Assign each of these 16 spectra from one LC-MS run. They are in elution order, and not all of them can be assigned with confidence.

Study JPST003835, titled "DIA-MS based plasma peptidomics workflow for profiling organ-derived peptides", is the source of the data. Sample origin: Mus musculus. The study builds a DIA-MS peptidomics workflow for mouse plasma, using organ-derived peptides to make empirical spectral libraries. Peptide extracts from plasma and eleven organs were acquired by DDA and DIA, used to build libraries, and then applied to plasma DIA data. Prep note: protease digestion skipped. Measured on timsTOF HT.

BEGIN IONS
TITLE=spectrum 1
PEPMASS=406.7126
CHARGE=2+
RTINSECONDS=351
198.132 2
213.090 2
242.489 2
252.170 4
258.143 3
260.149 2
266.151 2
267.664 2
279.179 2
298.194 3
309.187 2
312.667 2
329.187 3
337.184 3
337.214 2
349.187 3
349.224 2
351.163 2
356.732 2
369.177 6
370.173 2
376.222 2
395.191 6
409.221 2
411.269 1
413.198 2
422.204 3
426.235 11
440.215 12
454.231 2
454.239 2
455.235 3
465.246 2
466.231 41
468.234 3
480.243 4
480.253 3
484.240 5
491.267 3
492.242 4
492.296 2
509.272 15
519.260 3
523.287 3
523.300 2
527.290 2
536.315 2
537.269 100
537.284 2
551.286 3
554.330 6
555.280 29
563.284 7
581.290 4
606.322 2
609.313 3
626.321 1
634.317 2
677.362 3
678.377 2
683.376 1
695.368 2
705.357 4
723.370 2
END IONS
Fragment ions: 258.143 is y3+, 266.151 is internal PAP, 329.187 is y4+, 369.177 is b3-H2O+, 426.235 is y5+, 466.231 is b4-H2O+, 484.240 is b4+, 537.269 is b5-H2O+, 554.330 is y6+, 555.280 is b5+, 634.317 is b6-H2O+, 683.376 is y7+, 705.357 is b7-H2O+, 723.370 is b7+
Hits:
  EEKPAPAA, probable, 90%
Mods: none

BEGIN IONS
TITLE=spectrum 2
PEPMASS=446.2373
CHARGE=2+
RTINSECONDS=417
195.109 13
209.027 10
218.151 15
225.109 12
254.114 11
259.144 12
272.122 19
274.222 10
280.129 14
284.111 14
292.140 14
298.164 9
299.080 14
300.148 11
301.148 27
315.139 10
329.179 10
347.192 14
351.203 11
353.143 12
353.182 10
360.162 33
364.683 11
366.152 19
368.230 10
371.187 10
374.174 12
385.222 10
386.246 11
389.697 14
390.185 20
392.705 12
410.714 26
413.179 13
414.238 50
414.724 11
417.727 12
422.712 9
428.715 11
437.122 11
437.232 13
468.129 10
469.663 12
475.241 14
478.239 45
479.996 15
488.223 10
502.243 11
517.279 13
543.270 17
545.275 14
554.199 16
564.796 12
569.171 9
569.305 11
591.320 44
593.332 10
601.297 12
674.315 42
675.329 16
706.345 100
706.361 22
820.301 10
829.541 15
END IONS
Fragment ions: 218.151 is y2+, 301.148 is b3+, 329.179 is y3-H2O+, 347.192 is y3+, 360.162 is internal DLM, 374.174 is internal LME, 392.705 is b7-H2O++, 414.238 is b4+, 417.727 is y7++, 437.232 is p-H2O++, 478.239 is y4+, 517.279 is a5+, 545.275 is b5+, 591.320 is y5+, 674.315 is b6+, 706.345 is y6+
Hits:
  GKDLMEKA, probable, 95%
Mods: none | From protein: Apolipoprotein A-II (Apoa2, P09813)

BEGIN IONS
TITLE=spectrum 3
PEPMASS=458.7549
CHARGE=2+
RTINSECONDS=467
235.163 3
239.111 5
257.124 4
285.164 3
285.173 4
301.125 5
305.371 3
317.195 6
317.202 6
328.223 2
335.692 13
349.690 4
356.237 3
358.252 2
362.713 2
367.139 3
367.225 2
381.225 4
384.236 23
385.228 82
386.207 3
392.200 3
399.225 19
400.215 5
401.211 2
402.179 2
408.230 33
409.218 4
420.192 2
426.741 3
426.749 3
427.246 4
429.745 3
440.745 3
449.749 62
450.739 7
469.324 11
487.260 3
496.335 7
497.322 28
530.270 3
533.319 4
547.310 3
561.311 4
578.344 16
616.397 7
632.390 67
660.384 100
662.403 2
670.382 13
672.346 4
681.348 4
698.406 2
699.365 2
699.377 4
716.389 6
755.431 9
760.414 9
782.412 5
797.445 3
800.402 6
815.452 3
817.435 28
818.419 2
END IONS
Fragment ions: 239.111 is y2-H2O+, 257.124 is y2+, 384.236 is b4+, 399.225 is b7++, 400.215 is y7-H2O++, 402.179 is y3-H2O+, 409.218 is y7++, 420.192 is y3+, 449.749 is p-H2O++, 469.324 is a5+, 497.322 is b5+, 632.390 is a6+, 660.384 is b6+, 672.346 is y5-NH3+, 760.414 is y6+, 797.445 is b7+, 800.402 is y7-NH3+, 817.435 is y7+
Hits:
  VGARIYHT, probable, 95%
Mods: none | From protein: Microsomal glutathione S-transferase 1 (Mgst1, Q91VS7)

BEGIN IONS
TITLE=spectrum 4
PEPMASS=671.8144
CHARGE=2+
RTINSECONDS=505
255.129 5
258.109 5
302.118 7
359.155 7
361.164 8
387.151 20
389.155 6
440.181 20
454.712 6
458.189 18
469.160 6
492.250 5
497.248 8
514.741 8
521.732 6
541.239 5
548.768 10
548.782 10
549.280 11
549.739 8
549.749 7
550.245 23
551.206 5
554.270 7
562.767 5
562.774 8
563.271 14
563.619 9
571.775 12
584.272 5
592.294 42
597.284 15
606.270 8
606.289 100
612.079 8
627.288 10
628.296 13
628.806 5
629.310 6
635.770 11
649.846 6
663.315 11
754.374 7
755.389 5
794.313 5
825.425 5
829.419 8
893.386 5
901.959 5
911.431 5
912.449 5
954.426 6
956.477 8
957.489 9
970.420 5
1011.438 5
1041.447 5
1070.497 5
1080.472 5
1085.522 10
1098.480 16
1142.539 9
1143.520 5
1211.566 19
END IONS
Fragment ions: no assignments
Hits: no confident match

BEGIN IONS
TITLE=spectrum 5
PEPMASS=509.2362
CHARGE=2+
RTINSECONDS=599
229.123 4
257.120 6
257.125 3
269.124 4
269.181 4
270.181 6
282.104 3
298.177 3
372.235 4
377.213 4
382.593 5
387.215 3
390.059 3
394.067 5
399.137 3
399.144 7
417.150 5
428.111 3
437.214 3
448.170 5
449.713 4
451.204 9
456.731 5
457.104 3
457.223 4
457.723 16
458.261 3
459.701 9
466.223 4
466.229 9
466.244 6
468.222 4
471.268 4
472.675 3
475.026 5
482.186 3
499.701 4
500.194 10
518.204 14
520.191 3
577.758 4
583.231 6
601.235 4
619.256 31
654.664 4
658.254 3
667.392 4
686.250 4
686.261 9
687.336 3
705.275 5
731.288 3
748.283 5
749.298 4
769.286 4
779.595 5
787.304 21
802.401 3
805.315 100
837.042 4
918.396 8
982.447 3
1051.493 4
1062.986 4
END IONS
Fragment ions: 257.125 is y2+, 270.181 is b3+, 399.144 is y4-H2O+, 417.150 is y4+, 449.713 is b9++, 459.701 is y9++, 500.194 is y5-H2O+, 518.204 is y5+, 601.235 is y6-H2O+, 619.256 is y6+, 748.283 is y7+, 787.304 is y8-H2O+, 805.315 is y8+, 918.396 is y9+
Hits:
  VLGETTGCHT, confident, 99%
Mods: none | From protein: Ubiquinone biosynthesis protein COQ4 homolog, mitochondrial (Coq4, Q8BGB8)

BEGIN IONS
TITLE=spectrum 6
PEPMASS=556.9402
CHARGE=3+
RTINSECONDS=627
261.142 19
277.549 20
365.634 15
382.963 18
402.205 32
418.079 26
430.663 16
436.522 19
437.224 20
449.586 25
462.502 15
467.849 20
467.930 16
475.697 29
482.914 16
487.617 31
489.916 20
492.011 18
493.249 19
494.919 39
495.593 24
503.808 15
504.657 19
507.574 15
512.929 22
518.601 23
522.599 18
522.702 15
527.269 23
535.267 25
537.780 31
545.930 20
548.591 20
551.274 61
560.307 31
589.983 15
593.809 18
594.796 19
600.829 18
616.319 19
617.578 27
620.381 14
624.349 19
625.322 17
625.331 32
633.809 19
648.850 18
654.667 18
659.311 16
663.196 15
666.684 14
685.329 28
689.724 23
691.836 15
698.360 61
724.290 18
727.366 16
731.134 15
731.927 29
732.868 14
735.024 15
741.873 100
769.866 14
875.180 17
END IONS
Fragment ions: no assignments
Hits: unassigned

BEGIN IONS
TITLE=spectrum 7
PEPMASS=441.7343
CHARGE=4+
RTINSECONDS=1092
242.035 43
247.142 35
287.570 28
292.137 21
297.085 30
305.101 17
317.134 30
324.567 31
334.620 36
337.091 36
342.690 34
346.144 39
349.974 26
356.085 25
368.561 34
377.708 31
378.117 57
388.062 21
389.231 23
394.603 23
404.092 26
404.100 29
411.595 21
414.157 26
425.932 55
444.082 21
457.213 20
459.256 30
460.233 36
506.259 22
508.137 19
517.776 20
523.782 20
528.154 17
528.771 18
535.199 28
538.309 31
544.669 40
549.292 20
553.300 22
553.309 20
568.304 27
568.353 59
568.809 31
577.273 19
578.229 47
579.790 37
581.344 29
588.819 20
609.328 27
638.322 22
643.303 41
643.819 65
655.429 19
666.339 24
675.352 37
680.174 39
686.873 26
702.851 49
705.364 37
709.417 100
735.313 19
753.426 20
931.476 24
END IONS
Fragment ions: 247.142 is b2+, 459.256 is y8++, 523.782 is y9++, 579.790 is y10-NH3++, 643.819 is y11-NH3++, 702.851 is y12++, 709.417 is y6+
Hits:
  VFITQEEAHGVLHRQ, probable, 85%
Mods: none | From protein: Coagulation factor VII (F7, P70375)

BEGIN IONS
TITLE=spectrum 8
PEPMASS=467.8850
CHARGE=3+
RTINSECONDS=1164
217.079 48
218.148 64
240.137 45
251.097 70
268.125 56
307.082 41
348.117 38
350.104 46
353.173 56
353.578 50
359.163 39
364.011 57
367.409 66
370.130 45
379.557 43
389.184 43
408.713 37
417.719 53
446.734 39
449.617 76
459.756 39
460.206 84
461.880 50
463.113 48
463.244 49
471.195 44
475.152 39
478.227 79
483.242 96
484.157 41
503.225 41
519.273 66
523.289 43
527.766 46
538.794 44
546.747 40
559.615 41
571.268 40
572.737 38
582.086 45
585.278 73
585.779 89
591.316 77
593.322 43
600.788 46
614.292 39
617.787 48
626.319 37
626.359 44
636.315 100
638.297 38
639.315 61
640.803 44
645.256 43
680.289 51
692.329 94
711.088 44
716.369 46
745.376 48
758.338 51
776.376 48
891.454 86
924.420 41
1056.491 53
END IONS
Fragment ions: 218.148 is y2+, 348.117 is b3+, 408.713 is y7-H2O++, 417.719 is y7++, 461.880 is p-H2O+++, 478.227 is y4+, 527.766 is y9++, 585.278 is y10++, 585.779 is y10++ iso1, 591.316 is y5+, 891.454 is y8+, 924.420 is b8+
Hits:
  MTDYGKDLMEKA, confident, 98%
Mods: none | From protein: Apolipoprotein A-II (Apoa2, P09813)

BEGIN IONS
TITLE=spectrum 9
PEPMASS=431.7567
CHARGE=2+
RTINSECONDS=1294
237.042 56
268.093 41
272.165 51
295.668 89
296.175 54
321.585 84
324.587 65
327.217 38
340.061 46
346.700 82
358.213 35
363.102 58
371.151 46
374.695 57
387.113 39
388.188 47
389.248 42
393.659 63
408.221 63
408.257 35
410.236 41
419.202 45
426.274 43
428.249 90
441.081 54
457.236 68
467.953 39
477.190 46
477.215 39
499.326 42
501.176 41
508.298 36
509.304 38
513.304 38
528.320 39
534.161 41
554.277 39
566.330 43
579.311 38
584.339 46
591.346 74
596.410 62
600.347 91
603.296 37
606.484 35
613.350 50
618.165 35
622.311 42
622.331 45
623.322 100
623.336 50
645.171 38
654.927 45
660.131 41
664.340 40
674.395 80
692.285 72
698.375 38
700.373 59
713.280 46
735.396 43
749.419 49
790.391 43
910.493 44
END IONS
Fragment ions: 272.165 is b3+, 513.304 is b6+, 566.330 is b7-H2O+, 584.339 is b7+, 591.346 is y6+, 674.395 is y7-H2O+, 749.419 is y8+
Hits:
  LGTGIAAFL, unlikely, 25%
  GIIAASAFI, unlikely, 10%
  IASAIGAFI, unlikely, 5%

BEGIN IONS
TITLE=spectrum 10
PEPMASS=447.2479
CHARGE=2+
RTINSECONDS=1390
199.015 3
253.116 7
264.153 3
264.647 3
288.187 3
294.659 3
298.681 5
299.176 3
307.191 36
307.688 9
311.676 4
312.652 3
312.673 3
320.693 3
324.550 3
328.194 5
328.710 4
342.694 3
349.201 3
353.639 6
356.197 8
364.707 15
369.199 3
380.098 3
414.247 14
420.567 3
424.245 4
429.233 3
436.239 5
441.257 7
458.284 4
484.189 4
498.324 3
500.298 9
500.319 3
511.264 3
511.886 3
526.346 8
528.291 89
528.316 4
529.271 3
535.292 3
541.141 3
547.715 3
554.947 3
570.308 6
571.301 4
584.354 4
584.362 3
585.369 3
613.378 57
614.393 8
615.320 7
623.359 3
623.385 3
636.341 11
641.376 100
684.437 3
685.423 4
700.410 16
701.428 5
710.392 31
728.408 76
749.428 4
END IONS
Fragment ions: 253.116 is y2+, 264.647 is b5++, 312.673 is b6-NH3++, 356.197 is b7-NH3++, 364.707 is b7++, 414.247 is b4+, 441.257 is internal GIRN, 500.298 is a5+, 511.264 is b5-NH3+, 528.291 is b5+, 613.378 is a6+, 623.359 is b6-H2O+, 636.341 is y5+, 641.376 is b6+, 700.410 is a7+, 710.392 is b7-H2O+, 728.408 is b7+, 749.428 is y6+
Hits:
  SGIRNISF, probable, 95%
Mods: none | From protein: Disintegrin and metalloproteinase domain-containing protein 10 (Adam10, O35598)

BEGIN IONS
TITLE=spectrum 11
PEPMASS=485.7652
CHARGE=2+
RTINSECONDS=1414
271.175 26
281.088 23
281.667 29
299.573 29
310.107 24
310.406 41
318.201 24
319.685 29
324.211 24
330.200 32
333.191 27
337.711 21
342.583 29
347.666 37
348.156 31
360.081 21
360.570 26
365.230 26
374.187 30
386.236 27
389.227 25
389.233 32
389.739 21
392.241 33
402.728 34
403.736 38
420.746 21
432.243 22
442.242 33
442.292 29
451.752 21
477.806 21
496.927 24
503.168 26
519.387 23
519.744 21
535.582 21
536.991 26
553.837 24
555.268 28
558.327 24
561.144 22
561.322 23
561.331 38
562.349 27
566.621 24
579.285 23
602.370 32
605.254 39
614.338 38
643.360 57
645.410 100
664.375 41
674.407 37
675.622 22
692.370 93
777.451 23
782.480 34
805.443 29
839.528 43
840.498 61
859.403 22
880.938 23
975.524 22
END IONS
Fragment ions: 579.285 is b5+, 645.410 is y5+, 664.375 is a6+, 692.370 is b6+, 782.480 is y6+, 805.443 is b7+
Hits:
  MGHRPLLF, possible, 60%

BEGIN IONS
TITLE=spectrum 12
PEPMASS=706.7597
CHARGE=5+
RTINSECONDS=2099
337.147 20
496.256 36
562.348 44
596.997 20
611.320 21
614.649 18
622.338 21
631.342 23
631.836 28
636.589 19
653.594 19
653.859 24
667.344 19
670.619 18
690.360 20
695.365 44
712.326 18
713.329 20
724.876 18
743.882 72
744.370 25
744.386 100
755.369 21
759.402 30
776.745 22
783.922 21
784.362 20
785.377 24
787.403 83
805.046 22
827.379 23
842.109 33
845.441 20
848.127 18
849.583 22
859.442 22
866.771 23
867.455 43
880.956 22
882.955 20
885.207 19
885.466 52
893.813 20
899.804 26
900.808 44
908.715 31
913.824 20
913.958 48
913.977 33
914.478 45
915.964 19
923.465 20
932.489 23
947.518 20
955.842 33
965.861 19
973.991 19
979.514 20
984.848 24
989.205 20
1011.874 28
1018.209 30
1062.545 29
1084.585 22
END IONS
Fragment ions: no assignments
Hits: unidentified

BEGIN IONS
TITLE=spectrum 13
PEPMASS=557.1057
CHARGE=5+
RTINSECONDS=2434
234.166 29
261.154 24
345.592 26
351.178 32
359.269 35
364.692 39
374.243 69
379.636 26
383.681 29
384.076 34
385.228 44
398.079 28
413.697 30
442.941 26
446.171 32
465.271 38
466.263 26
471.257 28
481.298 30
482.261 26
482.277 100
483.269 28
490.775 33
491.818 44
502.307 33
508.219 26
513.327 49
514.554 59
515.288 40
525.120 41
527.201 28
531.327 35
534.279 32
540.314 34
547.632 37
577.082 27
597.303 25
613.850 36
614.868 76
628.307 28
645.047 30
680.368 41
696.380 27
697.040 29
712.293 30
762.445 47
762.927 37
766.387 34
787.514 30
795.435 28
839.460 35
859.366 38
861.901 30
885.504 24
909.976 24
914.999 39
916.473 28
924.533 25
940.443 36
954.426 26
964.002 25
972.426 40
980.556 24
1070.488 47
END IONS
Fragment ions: 374.243 is b3+, 482.261 is y9-NH3++, 482.277 is y4+, 490.775 is y9++, 540.314 is y10++, 597.303 is y5+, 613.850 is y11++, 696.380 is y6+, 762.445 is y14++, 795.435 is y7+, 980.556 is y9+
Hits:
  LFIIFEEHTQSPIFVGKVVDPTHK, probable, 90%
Mods: none

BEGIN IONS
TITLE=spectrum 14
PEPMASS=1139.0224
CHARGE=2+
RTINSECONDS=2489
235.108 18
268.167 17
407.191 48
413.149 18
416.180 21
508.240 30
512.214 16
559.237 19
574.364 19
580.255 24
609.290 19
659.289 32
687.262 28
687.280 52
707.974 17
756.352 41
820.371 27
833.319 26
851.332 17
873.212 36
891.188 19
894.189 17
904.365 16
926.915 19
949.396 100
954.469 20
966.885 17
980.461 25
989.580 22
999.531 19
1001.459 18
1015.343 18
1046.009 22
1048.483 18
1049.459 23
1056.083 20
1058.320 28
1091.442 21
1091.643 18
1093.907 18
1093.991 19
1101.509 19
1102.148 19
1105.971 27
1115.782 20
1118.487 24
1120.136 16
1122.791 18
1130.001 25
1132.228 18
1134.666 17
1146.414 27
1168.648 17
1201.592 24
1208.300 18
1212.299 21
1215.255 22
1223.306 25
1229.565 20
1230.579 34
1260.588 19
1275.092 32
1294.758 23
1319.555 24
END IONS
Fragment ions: no assignments
Hits: unidentified

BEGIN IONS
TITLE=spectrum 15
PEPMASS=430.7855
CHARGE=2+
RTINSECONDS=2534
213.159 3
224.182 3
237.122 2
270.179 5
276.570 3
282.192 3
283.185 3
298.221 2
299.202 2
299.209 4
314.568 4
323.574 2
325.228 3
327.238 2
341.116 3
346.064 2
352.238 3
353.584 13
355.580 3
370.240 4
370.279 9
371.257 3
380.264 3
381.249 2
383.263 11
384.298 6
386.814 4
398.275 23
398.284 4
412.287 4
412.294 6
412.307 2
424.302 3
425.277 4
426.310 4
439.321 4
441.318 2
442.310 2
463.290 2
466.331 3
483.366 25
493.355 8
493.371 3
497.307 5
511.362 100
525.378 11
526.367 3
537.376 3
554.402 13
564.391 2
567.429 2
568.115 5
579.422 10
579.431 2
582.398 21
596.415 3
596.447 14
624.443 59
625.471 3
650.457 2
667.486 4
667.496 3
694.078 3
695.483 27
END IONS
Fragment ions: 213.159 is internal LV, 237.122 is y2+, 270.179 is internal GLV, 299.209 is b3+, 370.279 is a4+, 380.264 is b4-H2O+, 381.249 is b4-NH3+, 383.263 is internal GLVL, 398.275 is b4+, 463.290 is y4+, 483.366 is a5+, 493.355 is b5-H2O+, 511.362 is b5+, 596.447 is a6+, 624.443 is b6+, 667.486 is a7+, 695.483 is b7+
Hits:
  KGLVLIAF, probable, 85%
Mods: none

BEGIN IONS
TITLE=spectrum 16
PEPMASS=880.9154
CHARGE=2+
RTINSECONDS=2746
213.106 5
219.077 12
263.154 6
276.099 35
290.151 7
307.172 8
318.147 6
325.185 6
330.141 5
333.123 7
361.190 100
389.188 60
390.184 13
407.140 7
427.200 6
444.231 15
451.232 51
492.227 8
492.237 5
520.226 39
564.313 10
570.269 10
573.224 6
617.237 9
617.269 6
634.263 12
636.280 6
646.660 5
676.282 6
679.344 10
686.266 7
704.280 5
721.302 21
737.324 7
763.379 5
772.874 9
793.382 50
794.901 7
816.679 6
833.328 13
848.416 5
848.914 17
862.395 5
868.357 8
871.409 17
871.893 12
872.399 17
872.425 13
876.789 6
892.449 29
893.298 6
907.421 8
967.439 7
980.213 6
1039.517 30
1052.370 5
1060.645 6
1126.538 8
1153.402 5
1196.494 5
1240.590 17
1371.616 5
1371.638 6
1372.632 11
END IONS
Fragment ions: no assignments
Hits: no peptide assigned